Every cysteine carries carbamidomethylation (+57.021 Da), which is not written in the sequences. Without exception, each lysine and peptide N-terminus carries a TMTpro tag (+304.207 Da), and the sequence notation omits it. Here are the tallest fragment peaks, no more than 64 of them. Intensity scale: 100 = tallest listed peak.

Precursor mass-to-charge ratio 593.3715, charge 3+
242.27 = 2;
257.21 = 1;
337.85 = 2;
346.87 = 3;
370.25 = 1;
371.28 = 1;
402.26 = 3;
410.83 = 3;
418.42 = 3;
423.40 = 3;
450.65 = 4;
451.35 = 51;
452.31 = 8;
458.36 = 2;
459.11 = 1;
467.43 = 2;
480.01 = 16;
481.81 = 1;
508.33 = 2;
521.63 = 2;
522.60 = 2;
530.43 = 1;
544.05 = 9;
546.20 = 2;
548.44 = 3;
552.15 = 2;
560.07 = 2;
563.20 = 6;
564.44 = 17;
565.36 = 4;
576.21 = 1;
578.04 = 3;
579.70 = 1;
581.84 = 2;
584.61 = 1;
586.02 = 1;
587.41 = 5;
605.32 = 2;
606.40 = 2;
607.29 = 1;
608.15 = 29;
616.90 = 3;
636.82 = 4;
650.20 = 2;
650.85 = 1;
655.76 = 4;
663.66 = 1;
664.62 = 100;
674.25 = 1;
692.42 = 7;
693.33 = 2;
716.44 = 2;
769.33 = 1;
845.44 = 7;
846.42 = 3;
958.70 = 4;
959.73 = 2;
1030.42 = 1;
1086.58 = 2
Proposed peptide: IQGLELQQIK
Assignment confidence: almost certain
Alternatives: -
Formula: C68[13C]14H142N16[15N]4O22 | Bonds covered: 8 of 9 | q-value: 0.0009 | Source protein: PX domain-containing protein kinase-like protein (PXK, Q7Z7A4) | Location: 257-266 | Precursor neutral mass: 1777.093 Da | Residues the ladder does not order: G3-L4
Annotation: 346.87 is y3(2+); 410.83 is y4(2+); 418.42 is b1; 423.40 is b5(2+); 451.35 is y1; 452.31 is y1 iso1; 480.01 is b6(2+); 544.05 is b7(2+); 564.44 is y2; 565.36 is y2 iso1; 608.15 is b8(2+) or y8-H2O(2+); 616.90 is y8(2+); 664.62 is b9(2+); 692.42 is y3; 693.33 is y3 iso1; 716.44 is b4; 845.44 is b5; 846.42 is b5 iso1; 958.70 is b6; 959.73 is b6 iso1

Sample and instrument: Sample from Homo sapiens. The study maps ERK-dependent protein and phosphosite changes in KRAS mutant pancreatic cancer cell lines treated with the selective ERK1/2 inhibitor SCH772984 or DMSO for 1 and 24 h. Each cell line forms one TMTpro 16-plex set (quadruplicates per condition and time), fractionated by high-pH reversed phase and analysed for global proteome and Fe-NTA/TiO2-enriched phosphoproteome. The sample: material: cultured cells; health: pancreatic ductal adenocarcinoma (KRAS mutant); extract: total peptides (global proteome); multiplexed conditions: SCH772984 1 uM vs vehicle (DMSO), 1 h and 24 h; fraction: 16. Digestion enzyme: trypsin. Which instrument and fragmentation? Orbitrap Fusion Lumos and CID. Fragment m/z values are accurate only to about 0.5.